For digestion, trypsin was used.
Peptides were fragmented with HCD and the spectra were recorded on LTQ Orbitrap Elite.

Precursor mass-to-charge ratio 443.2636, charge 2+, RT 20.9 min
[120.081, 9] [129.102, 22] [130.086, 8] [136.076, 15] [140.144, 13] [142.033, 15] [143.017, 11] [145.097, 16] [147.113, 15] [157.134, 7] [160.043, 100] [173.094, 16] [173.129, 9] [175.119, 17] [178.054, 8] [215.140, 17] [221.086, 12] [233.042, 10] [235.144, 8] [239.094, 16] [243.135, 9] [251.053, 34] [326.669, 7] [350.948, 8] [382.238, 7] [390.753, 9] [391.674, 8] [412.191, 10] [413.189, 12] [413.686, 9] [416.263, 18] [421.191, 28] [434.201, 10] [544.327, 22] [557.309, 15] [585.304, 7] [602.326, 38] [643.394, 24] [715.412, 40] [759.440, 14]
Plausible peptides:
- EIVQGIAR: 95%
Bonds covered: 4 of 7 | Order taken from the database: E1-I2, G5-A7
Peak annotations: 175.119 is y1 | 416.263 is y4 | 544.327 is y5 | 643.394 is y6 | 243.135 is b2 | 215.140 is a2